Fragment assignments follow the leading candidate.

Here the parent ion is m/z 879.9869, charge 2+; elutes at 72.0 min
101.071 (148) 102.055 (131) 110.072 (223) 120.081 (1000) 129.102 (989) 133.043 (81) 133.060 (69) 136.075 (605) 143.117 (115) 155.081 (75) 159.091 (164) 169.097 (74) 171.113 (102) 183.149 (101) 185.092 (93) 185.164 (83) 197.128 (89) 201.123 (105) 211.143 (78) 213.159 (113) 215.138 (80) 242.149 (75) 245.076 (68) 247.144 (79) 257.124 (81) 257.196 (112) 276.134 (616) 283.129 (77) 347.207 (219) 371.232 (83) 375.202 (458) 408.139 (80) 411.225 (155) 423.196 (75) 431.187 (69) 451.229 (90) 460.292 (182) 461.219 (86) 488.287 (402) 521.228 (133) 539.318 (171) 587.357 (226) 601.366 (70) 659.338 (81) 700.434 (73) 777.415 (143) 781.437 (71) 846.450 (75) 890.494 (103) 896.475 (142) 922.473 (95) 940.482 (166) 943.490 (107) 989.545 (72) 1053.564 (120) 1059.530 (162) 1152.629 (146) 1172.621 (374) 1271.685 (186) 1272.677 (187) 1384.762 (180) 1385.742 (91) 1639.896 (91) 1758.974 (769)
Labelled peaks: 283.129 y2 +YT; 411.225 y3 +K; 539.318 y4 +K; 781.437 y6 +EI; 896.475 y7 +D; 1059.530 y8 +Y; 1172.621 y9 +L; 1271.685 y10 +V; 1384.762 y11 +L; 276.134 b3 +GAF; 375.202 b4 +V; 488.287 b5 +L; 587.357 b6 +V; 700.434 b7 +L; 1639.896 b14; 102.055 y1-H2O; 101.071 a2; 347.207 a4; 460.292 a5; 1758.974 p; 185.164 int. VL-CO; 213.159 int. VL; 245.076 int. DE; 247.144 int. FV; 257.196 int. KK; 408.139 int. YDE; 120.081 F immonium; 136.075 Y immonium; 1272.677 y10 13C
Possible peptides:
- GAFVLVLYDEIKKYT (high, 99%)
Monoisotopic mass: 1757.9604 Da; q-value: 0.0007; Protein: ADP/ATP translocase 2 (Slc25a5, P51881); Protein's organism: Mus musculus; Precursor neutral mass: 1757.959 Da

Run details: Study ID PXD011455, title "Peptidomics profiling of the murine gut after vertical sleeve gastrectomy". Sample source (organism): Mus musculus. Experimental condition: extract: 80% acetonitrile supernatant, HLB solid phase extraction, reduced and alkylated peptides. No protease was used to prepare these peptides. The experiment used Q Exactive as its mass spectrometer.